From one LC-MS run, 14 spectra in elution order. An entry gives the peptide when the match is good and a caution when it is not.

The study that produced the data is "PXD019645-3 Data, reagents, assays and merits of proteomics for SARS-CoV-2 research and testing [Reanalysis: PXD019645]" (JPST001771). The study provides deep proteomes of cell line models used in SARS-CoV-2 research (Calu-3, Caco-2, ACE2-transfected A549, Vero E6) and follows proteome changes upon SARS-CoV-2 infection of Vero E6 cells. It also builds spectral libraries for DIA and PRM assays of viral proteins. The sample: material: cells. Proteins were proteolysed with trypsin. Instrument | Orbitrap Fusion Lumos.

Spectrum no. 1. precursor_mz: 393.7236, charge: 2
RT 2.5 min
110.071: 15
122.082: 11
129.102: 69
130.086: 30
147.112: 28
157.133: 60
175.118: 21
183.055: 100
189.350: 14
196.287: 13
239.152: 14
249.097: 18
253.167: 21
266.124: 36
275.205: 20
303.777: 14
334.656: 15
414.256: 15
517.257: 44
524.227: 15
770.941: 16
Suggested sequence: unknown

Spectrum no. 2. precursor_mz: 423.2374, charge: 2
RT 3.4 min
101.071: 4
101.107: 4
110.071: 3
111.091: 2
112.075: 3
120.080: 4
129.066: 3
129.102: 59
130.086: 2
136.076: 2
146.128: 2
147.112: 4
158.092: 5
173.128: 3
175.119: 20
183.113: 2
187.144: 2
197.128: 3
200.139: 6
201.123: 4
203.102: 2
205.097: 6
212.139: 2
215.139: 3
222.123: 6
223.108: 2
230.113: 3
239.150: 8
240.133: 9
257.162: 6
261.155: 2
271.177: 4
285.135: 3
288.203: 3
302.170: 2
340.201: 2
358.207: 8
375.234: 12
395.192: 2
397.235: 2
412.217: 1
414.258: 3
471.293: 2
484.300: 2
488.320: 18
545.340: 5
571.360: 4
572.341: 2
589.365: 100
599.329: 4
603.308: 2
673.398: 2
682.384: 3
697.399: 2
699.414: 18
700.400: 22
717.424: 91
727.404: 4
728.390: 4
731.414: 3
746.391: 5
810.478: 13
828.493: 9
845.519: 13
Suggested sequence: unassigned

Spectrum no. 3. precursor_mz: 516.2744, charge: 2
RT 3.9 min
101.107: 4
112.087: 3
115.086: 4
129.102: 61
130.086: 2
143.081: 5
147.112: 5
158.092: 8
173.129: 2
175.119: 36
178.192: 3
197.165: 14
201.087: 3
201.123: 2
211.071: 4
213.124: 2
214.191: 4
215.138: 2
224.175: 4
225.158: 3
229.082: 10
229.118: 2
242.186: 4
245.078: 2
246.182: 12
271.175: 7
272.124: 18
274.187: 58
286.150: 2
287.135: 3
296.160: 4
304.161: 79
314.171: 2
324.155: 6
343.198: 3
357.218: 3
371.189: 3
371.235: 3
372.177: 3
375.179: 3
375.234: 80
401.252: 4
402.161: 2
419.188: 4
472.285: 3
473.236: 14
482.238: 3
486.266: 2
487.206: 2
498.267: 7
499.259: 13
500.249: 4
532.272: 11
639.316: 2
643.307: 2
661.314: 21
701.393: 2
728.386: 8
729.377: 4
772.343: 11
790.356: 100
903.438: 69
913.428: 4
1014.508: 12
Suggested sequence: KIEELDER
P(correct): 99%
Modified residues: none
Explained peaks: y1 (175.119), y2 (304.161), y3 (419.188), y4 (532.272), y5 (661.314), y6 (790.356), y7 (903.438), b2 (242.186), b6 (728.386), y1-17 (158.092), y2-18 (286.150), y2-17 (287.135), y3-17 (402.161), y5-18 (643.307), y6-18 (772.343), b2-18 (224.175), b2-17 (225.158), a1 (101.107), a2 (214.191), int(LD-28) (201.123), int(LD) (229.118), int(DE) (245.078), int(IEE) (372.177), int(EELD) (487.206), imm(R-17) (112.087)

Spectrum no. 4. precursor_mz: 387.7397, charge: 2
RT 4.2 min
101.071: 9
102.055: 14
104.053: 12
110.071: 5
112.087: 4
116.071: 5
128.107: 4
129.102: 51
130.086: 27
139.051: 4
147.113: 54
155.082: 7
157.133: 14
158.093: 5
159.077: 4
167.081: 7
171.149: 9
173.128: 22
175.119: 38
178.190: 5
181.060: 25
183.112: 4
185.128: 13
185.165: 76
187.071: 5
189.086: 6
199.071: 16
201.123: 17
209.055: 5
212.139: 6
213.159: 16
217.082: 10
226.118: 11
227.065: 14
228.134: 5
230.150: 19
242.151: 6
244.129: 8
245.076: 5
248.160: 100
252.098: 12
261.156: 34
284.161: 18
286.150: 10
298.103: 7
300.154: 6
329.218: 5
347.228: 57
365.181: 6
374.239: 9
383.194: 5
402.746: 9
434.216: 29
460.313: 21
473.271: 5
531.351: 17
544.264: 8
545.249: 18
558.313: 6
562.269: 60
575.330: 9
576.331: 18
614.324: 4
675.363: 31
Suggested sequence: EGKLVTK
P(correct): 75%
Could also be: KDAVLTK (5%)
Explained peaks for the leading candidate: y1 (147.113), y2 (248.160), y3 (347.228), y4 (460.313), b2 (187.071), y1-18 (129.102), y1-17 (130.086), y2-18 (230.150), y3-18 (329.218), a1 (102.055), a2 (159.077)

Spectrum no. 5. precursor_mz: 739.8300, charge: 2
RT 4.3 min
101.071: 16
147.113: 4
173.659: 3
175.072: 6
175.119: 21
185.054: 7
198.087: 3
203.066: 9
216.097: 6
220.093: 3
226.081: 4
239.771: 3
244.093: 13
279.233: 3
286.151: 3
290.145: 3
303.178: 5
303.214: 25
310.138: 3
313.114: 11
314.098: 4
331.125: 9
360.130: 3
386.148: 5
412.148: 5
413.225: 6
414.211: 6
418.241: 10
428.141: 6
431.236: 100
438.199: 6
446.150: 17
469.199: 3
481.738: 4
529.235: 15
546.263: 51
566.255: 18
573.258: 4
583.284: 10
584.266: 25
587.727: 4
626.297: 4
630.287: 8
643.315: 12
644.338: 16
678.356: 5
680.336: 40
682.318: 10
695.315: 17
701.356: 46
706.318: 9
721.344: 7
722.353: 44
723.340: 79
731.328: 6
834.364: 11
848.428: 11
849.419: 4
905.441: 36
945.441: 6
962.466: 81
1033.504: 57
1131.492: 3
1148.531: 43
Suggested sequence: unknown

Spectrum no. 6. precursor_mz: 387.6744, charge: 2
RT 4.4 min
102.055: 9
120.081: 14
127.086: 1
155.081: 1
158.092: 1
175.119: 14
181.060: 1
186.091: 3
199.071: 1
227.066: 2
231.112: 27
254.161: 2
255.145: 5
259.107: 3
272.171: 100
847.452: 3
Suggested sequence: unidentified

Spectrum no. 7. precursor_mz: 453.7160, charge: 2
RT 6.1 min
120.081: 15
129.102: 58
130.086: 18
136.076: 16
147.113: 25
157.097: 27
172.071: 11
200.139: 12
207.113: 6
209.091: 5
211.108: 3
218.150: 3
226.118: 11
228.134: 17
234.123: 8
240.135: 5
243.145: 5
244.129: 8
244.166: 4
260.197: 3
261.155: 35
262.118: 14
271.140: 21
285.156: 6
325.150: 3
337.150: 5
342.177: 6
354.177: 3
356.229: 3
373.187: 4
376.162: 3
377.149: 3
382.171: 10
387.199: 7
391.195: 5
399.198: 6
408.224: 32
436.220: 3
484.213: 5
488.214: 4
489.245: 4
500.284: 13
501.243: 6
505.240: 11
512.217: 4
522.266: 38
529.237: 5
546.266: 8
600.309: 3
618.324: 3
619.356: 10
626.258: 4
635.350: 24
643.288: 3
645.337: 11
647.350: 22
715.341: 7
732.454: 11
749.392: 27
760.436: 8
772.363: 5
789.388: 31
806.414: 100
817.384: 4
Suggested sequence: no peptide assigned

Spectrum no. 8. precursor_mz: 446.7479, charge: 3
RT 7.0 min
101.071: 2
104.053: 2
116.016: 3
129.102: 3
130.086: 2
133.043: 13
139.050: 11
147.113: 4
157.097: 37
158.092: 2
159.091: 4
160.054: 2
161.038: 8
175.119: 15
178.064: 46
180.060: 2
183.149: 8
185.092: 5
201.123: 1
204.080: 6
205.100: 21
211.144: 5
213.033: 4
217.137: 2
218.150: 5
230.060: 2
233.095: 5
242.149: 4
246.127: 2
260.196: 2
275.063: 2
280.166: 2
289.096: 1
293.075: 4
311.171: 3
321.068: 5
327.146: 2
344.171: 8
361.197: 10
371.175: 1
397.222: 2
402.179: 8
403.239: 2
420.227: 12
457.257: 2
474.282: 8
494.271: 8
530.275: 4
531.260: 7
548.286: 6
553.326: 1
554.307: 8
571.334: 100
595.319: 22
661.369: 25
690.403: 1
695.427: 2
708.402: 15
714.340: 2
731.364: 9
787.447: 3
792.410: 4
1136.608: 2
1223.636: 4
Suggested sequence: unknown

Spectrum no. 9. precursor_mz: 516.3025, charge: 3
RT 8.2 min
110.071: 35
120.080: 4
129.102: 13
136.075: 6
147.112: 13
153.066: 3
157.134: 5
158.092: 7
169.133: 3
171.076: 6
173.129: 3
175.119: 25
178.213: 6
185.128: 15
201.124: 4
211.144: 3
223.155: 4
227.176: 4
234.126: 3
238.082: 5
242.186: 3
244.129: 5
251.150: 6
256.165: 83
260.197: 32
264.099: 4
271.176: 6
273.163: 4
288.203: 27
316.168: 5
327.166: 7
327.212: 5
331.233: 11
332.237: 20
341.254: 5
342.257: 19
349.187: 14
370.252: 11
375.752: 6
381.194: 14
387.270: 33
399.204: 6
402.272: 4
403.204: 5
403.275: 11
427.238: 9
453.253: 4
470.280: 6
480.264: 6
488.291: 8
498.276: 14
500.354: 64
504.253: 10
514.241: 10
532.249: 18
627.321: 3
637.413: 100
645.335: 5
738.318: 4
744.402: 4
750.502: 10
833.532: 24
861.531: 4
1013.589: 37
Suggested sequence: unidentified

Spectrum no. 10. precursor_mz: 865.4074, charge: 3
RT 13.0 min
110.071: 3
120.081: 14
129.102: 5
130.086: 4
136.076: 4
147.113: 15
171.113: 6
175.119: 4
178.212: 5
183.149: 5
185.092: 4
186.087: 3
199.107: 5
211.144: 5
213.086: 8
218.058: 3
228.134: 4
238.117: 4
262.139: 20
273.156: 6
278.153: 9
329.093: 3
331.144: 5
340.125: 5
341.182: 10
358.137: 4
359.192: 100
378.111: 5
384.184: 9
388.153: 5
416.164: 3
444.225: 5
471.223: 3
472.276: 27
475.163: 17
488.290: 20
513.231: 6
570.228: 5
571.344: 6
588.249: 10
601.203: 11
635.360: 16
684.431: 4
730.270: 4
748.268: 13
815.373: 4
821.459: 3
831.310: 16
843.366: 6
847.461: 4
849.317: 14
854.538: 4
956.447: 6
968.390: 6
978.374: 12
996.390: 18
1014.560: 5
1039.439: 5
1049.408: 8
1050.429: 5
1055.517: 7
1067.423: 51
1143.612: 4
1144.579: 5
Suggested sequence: not identified

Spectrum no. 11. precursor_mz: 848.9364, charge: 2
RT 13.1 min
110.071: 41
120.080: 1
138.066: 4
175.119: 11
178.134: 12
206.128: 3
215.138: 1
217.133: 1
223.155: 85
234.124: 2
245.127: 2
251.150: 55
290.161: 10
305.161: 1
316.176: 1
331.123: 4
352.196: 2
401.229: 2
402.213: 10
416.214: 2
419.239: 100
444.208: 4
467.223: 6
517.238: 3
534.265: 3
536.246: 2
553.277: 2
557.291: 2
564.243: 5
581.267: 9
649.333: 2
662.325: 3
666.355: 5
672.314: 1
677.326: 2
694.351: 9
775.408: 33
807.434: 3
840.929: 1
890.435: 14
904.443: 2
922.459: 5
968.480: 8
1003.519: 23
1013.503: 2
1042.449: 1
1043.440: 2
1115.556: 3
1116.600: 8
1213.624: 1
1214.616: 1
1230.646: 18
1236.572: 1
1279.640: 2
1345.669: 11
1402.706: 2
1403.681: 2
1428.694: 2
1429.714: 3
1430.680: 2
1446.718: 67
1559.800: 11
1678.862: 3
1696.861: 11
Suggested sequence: no peptide assigned

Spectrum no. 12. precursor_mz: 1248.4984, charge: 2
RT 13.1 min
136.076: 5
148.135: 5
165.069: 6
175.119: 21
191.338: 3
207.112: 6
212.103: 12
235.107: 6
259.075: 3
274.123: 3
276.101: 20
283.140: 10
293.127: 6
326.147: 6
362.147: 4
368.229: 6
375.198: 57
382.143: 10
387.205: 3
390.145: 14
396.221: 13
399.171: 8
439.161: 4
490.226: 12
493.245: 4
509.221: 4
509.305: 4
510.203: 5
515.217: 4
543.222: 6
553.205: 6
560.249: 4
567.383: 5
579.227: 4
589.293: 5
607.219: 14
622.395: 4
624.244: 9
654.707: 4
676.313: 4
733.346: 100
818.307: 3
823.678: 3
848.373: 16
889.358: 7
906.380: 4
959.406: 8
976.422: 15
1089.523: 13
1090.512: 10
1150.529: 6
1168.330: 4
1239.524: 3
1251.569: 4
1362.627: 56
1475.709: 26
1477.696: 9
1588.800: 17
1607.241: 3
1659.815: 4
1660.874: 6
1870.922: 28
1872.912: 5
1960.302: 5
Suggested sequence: none found
Some peaks fit a peptide that may have been co-isolated: AYM[+15.9949]QNPNAIILC[+57.0215]IQDGSVDAER, charge 2, m/z 1247.59; its peaks: y1 (175.119), b2 (235.107), y3 (375.198), b3 (382.143), y4 (490.226), b4 (510.203), y5 (589.293), b5 (624.244), y7 (733.346), y8 (848.373), b8 (906.380), y10 (1089.523), y12 (1362.627), y13 (1475.709), y14 (1588.800), y17 (1870.922)

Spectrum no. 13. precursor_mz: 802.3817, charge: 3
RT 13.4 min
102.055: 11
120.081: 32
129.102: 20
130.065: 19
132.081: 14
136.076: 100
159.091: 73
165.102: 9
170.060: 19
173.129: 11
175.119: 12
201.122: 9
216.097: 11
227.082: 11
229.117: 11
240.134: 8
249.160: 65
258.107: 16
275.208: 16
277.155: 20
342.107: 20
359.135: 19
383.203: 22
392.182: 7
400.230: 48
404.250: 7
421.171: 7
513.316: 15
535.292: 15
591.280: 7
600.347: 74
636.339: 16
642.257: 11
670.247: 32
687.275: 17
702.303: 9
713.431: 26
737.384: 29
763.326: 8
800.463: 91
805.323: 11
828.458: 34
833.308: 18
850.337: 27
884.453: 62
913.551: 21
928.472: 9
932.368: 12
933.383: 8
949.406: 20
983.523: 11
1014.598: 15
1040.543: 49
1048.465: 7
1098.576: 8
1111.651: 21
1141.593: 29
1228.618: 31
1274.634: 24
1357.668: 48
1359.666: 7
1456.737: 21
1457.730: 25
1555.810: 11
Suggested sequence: unassigned

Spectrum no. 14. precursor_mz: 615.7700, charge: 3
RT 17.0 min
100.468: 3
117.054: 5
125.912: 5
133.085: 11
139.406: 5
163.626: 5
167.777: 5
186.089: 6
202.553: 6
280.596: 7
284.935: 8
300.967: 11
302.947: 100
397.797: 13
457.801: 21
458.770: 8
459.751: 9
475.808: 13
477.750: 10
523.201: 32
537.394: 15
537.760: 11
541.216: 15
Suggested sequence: no confident match